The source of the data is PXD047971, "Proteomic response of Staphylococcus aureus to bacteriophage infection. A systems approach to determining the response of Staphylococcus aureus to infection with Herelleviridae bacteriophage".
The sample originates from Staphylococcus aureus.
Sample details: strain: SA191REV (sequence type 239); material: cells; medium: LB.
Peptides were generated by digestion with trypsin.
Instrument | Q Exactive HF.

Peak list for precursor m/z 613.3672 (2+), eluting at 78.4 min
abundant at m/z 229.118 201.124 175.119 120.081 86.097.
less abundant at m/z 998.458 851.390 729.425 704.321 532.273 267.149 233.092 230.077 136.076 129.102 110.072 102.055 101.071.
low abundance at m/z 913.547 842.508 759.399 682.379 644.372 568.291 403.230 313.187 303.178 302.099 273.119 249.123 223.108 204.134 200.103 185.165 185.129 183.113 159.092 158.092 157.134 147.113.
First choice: IAQAIGLAEAIR
How sure: 0.80
Precursor neutral mass: 1224.720 Da
Explained peaks: 175.119 [y1]; 729.425 [y7]; 842.508 [y8]; 913.547 [y9]; 185.129 [b2]; 313.187 [b3]; 158.092 [y1-17]; 157.134 [a2]; 86.097 [imm(L/I)]; 101.071 [imm(Q)]; 102.055 [imm(E)]